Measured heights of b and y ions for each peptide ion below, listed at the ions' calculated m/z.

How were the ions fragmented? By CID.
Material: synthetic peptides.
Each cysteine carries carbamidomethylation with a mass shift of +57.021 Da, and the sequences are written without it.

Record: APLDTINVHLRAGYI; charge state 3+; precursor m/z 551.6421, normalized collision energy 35
  169.097 = 2% "b_2"
  282.181 = 2% "b_3"
  290.166 = 1% "y_5++"
  295.165 = 1% "y_2"
  352.187 = 1% "y_3"
  397.208 = 3% "b_4"
  415.238 = 6% "y_7++"
  423.224 = 1% "y_4"
  464.772 = 2% "y_8++"
  481.259 = 5% "b_9++"
  498.256 = 2% "b_5"
  537.801 = 1% "b_10++"
  578.335 = 6% "y_10++"
  579.325 = 6% "y_5"
  611.340 = 1% "b_6"
  615.851 = 1% "b_11++"
  628.859 = 25% "y_11++"
  651.370 = 1% "b_12++"
  679.881 = 3% "b_13++"
  686.373 = 57% "y_12++"
  692.409 = 7% "y_6"
  725.383 = 2% "b_7"
  742.915 = 100% "y_13++"
  761.412 = 7% "b_14++"
  791.441 = 13% "y_14++"
  824.451 = 1% "b_8"
  829.468 = 5% "y_7"
  928.536 = 1% "y_8"
  961.510 = 1% "b_9"
  1042.579 = 1% "y_9"
  1074.594 = 1% "b_10"
  1155.663 = 1% "y_10"
  1256.711 = 1% "y_11"

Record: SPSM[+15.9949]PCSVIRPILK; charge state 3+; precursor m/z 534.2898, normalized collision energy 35
  185.092 = 7% "b_2"
  187.144 = 1% "y_3++"
  260.197 = 1% "y_2"
  272.124 = 2% "b_3"
  370.263 = 1% "y_6++"
  373.281 = 1% "y_3"
  419.159 = 11% "b_4"
  463.313 = 1% "y_8++"
  470.334 = 2% "y_4"
  516.212 = 5% "b_5"
  543.329 = 3% "y_9++"
  566.268 = 1% "b_10++"
  591.855 = 100% "y_10++"
  614.794 = 1% "b_11++"
  626.435 = 2% "y_5"
  665.373 = 29% "y_11++"
  671.336 = 7% "b_12++"
  676.243 = 1% "b_6"
  708.889 = 89% "y_12++"
  727.878 = 19% "b_13++"
  739.519 = 3% "y_6"
  757.415 = 4% "y_13++"
  763.275 = 1% "b_7"
  838.587 = 1% "y_7"
  862.343 = 1% "b_8"
  925.619 = 2% "y_8"
  975.427 = 1% "b_9"
  1085.650 = 1% "y_9"
  1131.529 = 1% "b_10"
  1182.703 = 1% "y_10"
  1228.581 = 1% "b_11"
  1341.665 = 1% "b_12"

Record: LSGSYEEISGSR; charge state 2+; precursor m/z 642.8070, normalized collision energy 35
  201.123 = 8% "b_2"
  258.145 = 2% "b_3"
  262.151 = 4% "y_2"
  319.172 = 43% "y_3"
  345.177 = 9% "b_4"
  389.190 = 3% "y_7++"
  406.204 = 100% "y_4"
  470.722 = 5% "y_8++"
  508.240 = 14% "b_5"
  514.238 = 1% "y_9++"
  519.289 = 53% "y_5"
  542.749 = 16% "y_10++"
  586.265 = 31% "y_11++"
  637.283 = 1% "b_6"
  648.331 = 23% "y_6"
  766.325 = 24% "b_7"
  777.374 = 82% "y_7"
  879.409 = 30% "b_8"
  940.437 = 63% "y_8"
  966.441 = 13% "b_9"
  1023.463 = 5% "b_10"
  1027.469 = 18% "y_9"
  1084.491 = 72% "y_10"
  1110.495 = 3% "b_11"
  1171.523 = 15% "y_11"

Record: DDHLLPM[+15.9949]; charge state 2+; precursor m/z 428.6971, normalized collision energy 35
  166.053 = 5% "y_1"
  231.061 = 1% "b_2"
  263.106 = 95% "y_2"
  297.648 = 1% "b_5++"
  313.670 = 1% "y_5++"
  346.174 = 1% "b_6++"
  368.120 = 1% "b_3"
  371.184 = 1% "y_6++"
  376.190 = 1% "y_3"
  481.204 = 6% "b_4"
  489.274 = 1% "y_4"
  594.288 = 100% "b_5"
  626.333 = 1% "y_5"
  691.341 = 5% "b_6"
  741.360 = 1% "y_6"

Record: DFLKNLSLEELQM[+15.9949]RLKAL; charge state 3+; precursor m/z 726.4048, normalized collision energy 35
  203.139 = 1% "y_2"
  252.644 = 1% "b_4++"
  263.103 = 13% "b_2"
  309.666 = 1% "b_5++"
  331.234 = 8% "y_3"
  366.208 = 1% "b_6++"
  374.231 = 1% "y_6++"
  376.187 = 8% "b_3"
  438.260 = 3% "y_7++"
  444.318 = 5% "y_4"
  466.266 = 2% "b_8++"
  494.802 = 11% "y_8++"
  504.282 = 4% "b_4"
  530.787 = 4% "b_9++"
  559.324 = 8% "y_9++"
  595.309 = 25% "b_10++"
  600.419 = 12% "y_5"
  618.325 = 15% "b_5"
  623.845 = 7% "y_10++"
  651.851 = 10% "b_11++"
  680.387 = 12% "y_11++"
  715.880 = 8% "b_12++"
  723.903 = 1% "y_12++"
  731.409 = 8% "b_6"
  747.455 = 11% "y_6"
  780.445 = 21% "y_13++"
  789.398 = 4% "b_13++"
  818.441 = 12% "b_7"
  837.466 = 100% "y_14++"
  867.448 = 19% "b_14++"
  875.513 = 22% "y_7"
  901.514 = 96% "y_15++"
  923.990 = 63% "b_15++"
  931.525 = 12% "b_8"
  958.056 = 42% "y_16++"
  988.038 = 45% "b_16++"
  988.597 = 45% "y_8"
  1023.556 = 6% "b_17++"
  1031.590 = 1% "y_17++"
  1060.567 = 8% "b_9"
  1117.640 = 6% "y_9"
  1189.610 = 14% "b_10"
  1246.682 = 3% "y_10"
  1302.694 = 2% "b_11"
  1359.766 = 1% "y_11"
  1430.753 = 1% "b_12"
  1446.798 = 1% "y_12"
  1577.788 = 1% "b_13"
  1673.925 = 1% "y_14"

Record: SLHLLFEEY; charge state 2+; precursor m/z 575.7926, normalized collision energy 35
  182.081 = 31% "y_1"
  201.123 = 1% "b_2"
  226.137 = 1% "b_4++"
  311.124 = 13% "y_2"
  338.182 = 5% "b_3"
  356.213 = 1% "b_6++"
  420.734 = 3% "b_7++"
  440.166 = 10% "y_3"
  451.266 = 7% "b_4"
  485.256 = 44% "b_8++"
  532.277 = 1% "y_8++"
  564.350 = 35% "b_5"
  587.235 = 12% "y_4"
  700.319 = 3% "y_5"
  711.419 = 37% "b_6"
  813.403 = 4% "y_6"
  840.461 = 56% "b_7"
  950.462 = 2% "y_7"
  969.504 = 100% "b_8"

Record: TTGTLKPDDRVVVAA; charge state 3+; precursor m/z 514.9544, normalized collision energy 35
  161.092 = 3% "y_2"
  203.103 = 6% "b_2"
  260.124 = 2% "b_3"
  260.160 = 2% "y_3"
  350.205 = 1% "b_7++"
  359.229 = 1% "y_4"
  361.172 = 1% "b_4"
  365.216 = 1% "y_7++"
  407.719 = 1% "b_8++"
  422.730 = 1% "y_8++"
  458.297 = 2% "y_5"
  471.256 = 8% "y_9++"
  474.256 = 2% "b_5"
  535.304 = 1% "y_10++"
  543.283 = 10% "b_10++"
  591.846 = 3% "y_11++"
  592.817 = 1% "b_11++"
  602.351 = 1% "b_6"
  614.398 = 1% "y_6"
  642.351 = 20% "b_12++"
  642.370 = 20% "y_12++"
  670.880 = 71% "y_13++"
  691.886 = 66% "b_13++"
  699.404 = 1% "b_7"
  721.404 = 2% "y_14++"
  727.404 = 100% "b_14++"
  729.425 = 2% "y_7"
  814.430 = 1% "b_8"
  844.452 = 1% "y_8"
  929.457 = 1% "b_9"
  941.505 = 1% "y_9"

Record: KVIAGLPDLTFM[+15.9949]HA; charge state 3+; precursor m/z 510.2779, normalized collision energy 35
  171.131 = 1% "b_3++"
  227.114 = 6% "y_2"
  228.171 = 3% "b_2"
  235.160 = 1% "b_5++"
  261.112 = 7% "y_4++"
  291.702 = 2% "b_6++"
  311.636 = 13% "y_5++"
  340.229 = 4% "b_7++"
  341.255 = 6% "b_3"
  368.178 = 9% "y_6++"
  374.149 = 13% "y_3"
  397.742 = 4% "b_8++"
  412.292 = 5% "b_4"
  454.284 = 35% "b_9++"
  469.313 = 14% "b_5"
  474.218 = 100% "y_8++"
  521.218 = 49% "y_4"
  530.760 = 5% "y_9++"
  559.271 = 4% "y_10++"
  578.342 = 10% "b_11++"
  582.397 = 89% "b_6"
  594.790 = 6% "y_11++"
  622.265 = 45% "y_5"
  651.332 = 5% "y_12++"
  651.860 = 8% "b_12++"
  679.450 = 2% "b_7"
  720.389 = 22% "b_13++"
  735.349 = 6% "y_6"
  794.477 = 20% "b_8"
  850.376 = 4% "y_7"
  907.561 = 9% "b_9"
  947.429 = 4% "y_8"
  1008.609 = 2% "b_10"
  1188.572 = 1% "y_11"

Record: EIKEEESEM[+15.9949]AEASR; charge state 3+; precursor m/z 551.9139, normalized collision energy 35
  167.098 = 1% "y_3++"
  175.119 = 4% "y_1"
  231.619 = 2% "y_4++"
  243.134 = 2% "b_2"
  262.151 = 20% "y_2"
  267.138 = 7% "y_5++"
  315.161 = 1% "b_5++"
  333.188 = 57% "y_3"
  340.655 = 46% "y_6++"
  371.229 = 5% "b_3"
  379.682 = 1% "b_6++"
  405.177 = 23% "y_7++"
  423.198 = 1% "b_7++"
  448.693 = 28% "y_8++"
  462.231 = 78% "y_4"
  487.719 = 12% "b_8++"
  500.271 = 2% "b_4"
  513.214 = 8% "y_9++"
  533.268 = 100% "y_5"
  561.237 = 3% "b_9++"
  577.735 = 3% "y_10++"
  596.756 = 21% "b_10++"
  629.314 = 6% "b_5"
  642.256 = 5% "y_11++"
  661.277 = 19% "b_11++"
  680.303 = 60% "y_6"
  696.795 = 13% "b_12++"
  706.304 = 25% "y_12++"
  740.311 = 53% "b_13++"
  758.357 = 11% "b_6"
  762.846 = 1% "y_13++"
  809.346 = 15% "y_7"
  845.389 = 4% "b_7"
  896.378 = 4% "y_8"
  974.431 = 8% "b_8"
  1025.420 = 1% "y_9"
  1121.467 = 1% "b_9"
  1192.504 = 1% "b_10"